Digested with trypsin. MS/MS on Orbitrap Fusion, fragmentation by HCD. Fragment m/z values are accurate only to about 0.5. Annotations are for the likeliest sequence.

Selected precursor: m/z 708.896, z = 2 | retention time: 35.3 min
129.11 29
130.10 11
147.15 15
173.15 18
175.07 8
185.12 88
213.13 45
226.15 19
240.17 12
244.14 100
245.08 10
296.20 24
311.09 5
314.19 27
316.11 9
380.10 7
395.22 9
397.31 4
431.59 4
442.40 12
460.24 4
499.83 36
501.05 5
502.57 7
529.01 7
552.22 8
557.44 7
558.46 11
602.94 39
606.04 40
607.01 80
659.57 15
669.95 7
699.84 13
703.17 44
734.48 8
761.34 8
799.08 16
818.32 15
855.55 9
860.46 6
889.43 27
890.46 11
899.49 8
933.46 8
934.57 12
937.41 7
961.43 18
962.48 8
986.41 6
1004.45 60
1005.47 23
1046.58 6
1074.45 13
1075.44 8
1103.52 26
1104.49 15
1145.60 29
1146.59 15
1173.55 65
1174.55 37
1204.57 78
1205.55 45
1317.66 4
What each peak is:
| m/z | ion |
|---|---|
| 244.14 | y2 |
| 185.12 | a2 |
| 1204.57 | y11 |
| 1173.55 | b11 |
| 1004.45 | y9 |
| 213.13 | b2 |
| 1205.55 | y11 iso1 |
| 703.17 | y6 |
| 602.94 | y11(2+) |
| 1174.55 | b11 iso1 |
| 129.11 | y1-H2O |
| 1145.60 | a11 |
| 889.43 | y8 |
| 314.19 | b3 |
| 1103.52 | y10 |
| 296.20 | b3-H2O |
| 1005.47 | y9 iso1 |
| 226.15 | y2-H2O |
| 659.57 | y12(2+) |
| 147.15 | y1 |
| 818.32 | y7 |
| 1104.49 | y10 iso1 |
| 1074.45 | b10 |
| 699.84 | p-H2O(2+) |
| 890.46 | y8 iso1 |
| 395.22 | b4-H2O |
| 552.22 | y10(2+) |
| 899.49 | a9 |
| 1075.44 | b10 iso1 |
| 502.57 | y9(2+) |
| 986.41 | y9-H2O |
| 1046.58 | a10 |
| 1317.66 | y12 |
Top candidate: VITVDADGRFVPK
Reliability: 99%
Other possibilities: none
Modifications: none; Backbone bonds with an ion: 10 of 12; Order taken from the database: G8-F10